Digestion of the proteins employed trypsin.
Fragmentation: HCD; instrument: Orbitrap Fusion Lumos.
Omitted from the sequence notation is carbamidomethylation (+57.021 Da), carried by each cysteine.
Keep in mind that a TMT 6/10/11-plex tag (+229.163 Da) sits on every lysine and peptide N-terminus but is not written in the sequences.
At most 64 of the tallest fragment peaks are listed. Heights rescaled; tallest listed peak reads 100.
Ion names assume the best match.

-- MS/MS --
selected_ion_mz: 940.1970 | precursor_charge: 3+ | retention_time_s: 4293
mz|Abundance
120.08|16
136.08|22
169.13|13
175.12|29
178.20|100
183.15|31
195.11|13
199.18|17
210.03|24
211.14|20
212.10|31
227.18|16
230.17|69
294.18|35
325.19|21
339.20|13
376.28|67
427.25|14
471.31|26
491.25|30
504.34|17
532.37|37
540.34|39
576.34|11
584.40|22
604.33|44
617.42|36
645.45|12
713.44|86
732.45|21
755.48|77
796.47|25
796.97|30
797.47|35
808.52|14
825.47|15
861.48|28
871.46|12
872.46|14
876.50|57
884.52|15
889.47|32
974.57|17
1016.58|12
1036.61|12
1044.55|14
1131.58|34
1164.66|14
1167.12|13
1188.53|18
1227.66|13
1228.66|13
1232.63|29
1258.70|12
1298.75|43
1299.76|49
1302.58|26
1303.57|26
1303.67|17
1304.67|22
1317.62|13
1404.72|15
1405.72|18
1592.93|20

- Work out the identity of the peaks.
    376.28 y1
  504.34 y2
  617.42 y3
  732.45 y4
  861.48 y5
  974.57 y6
  1298.75 y9
  796.47 y12²⁺
  491.25 b2
  604.33 b3
  889.47 b6
  1227.66 b9
  427.25 b2-CH4SO
  540.34 b3-CH4SO
  825.47 b6-CH4SO
  871.46 b6-H2O
  576.34 a3
  294.18 internal PPV
  325.19 internal PNL
  339.20 internal PLQ
  230.17 whole tag
  796.97 y12²⁺ iso1
  797.47 y12²⁺ iso2
  1228.66 b9 iso1
  1299.76 y9 iso1

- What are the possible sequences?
  NM[Oxidation]LPSTPLQPPVPNLLEDIQK (0.99)